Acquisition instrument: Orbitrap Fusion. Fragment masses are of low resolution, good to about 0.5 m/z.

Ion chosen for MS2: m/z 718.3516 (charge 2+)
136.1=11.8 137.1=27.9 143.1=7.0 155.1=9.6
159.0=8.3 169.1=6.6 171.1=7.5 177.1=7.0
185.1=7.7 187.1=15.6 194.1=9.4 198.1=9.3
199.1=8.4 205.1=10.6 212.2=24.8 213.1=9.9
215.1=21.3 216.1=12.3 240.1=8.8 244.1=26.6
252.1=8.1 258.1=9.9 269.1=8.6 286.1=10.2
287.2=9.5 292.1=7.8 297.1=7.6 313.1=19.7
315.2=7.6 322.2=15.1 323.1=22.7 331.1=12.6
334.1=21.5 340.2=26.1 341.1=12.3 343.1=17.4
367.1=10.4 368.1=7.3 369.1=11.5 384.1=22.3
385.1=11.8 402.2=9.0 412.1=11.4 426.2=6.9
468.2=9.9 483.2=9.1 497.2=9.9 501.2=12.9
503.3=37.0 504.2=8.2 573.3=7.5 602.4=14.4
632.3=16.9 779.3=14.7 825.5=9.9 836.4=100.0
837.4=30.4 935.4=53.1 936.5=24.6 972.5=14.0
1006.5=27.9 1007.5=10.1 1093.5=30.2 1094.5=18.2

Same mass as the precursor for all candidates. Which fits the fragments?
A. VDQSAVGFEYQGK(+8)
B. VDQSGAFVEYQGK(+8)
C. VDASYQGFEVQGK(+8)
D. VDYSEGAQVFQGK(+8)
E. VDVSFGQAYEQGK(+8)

A fits best. Tally of matched b and y ions: 14 for A, 10 for B, 5 for C, 4 for D and 5 for E.

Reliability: near certain, 99%
Peak assignments: imm Y at 136.1 | y1-H2O at 137.1 | y1 at 155.1 | a2 at 187.1 | y2-H2O at 194.1 | y2 at 212.2 | b2 at 215.1 | a3 at 315.2 | y3-H2O at 322.2 | y3-NH3 at 323.1 | y3 at 340.2 | b3 at 343.1 | a4 at 402.2 | b4-H2O at 412.1 | y8 2+ at 468.2 | b5-H2O at 483.2 | b5 at 501.2 | y4 at 503.3 | y4 iso1 at 504.2 | y5 at 632.3 | y6 at 779.3 | y7 at 836.4 | y7 iso1 at 837.4 | y8 at 935.4 | y8 iso1 at 936.5 | y9 at 1006.5 | y9 iso1 at 1007.5 | y10 at 1093.5 | y10 iso1 at 1094.5